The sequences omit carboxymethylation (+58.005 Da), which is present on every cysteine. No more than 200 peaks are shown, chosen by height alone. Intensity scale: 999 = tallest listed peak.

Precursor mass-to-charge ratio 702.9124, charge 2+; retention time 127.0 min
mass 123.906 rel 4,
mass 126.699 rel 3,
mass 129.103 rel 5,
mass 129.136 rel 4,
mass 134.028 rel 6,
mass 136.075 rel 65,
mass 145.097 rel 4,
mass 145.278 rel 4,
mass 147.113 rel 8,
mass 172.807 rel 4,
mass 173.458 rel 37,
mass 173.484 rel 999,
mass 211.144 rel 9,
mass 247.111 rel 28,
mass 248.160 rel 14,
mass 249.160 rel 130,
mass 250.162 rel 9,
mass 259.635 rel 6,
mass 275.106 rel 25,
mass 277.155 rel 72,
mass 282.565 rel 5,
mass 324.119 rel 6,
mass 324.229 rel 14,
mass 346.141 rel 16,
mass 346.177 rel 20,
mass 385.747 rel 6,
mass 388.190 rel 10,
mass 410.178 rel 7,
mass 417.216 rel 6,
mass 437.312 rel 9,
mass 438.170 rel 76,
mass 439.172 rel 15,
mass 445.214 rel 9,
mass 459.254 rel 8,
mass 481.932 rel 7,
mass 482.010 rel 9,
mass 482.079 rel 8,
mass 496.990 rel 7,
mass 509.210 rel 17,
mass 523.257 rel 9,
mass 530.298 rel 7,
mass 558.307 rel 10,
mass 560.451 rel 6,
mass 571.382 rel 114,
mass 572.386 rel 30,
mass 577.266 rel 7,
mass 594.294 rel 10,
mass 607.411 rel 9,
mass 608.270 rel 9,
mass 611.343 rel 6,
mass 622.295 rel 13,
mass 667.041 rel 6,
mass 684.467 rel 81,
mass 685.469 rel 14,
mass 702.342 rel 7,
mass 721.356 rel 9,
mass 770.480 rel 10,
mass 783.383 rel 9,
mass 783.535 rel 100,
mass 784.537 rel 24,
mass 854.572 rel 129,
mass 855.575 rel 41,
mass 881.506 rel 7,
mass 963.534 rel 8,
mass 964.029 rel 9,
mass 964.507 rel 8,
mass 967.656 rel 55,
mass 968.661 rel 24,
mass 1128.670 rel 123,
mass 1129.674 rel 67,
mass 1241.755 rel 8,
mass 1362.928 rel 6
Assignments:
mz,ion
129.103,y1-H2O
136.075,Imm-Y
147.113,y1
211.144,internal LP
247.111,internal LC-CO
248.160,y2
249.160,a2
250.162,a2 13C
275.106,internal LC
277.155,b2
324.229,internal LPL
346.141,internal CLA
388.190,internal LCL
410.178,a3
437.312,internal LPLI
438.170,b3
439.172,b3 13C
445.214,internal CLAV
571.382,y5
572.386,y5 13C
594.294,a5
622.295,b5
684.467,y6
685.469,y6 13C
721.356,b6
783.535,y7
784.537,y7 13C
854.572,y8
855.575,y8 13C
967.656,y9
968.661,y9 13C
1128.670,y10
1129.674,y10 13C
1241.755,y11
Putative peptide: YLCLAVLPLITK
How sure: 99%
Alternatives: none found
PTMs: only the fixed ones
Elemental formula: C67H113N13O17S
Theoretical neutral mass: 1403.8098 Da
Matched intensity: 51%
Bond coverage: 9 of 11
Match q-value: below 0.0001

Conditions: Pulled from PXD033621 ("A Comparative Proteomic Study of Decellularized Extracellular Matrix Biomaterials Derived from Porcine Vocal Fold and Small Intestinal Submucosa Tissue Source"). The biological source of the sample is Sus scrofa. Conditions of this sample: material: vocal fold; treatment: native (not decellularized). Digestion of the proteins employed trypsin. The instrument in this experiment was Orbitrap Fusion.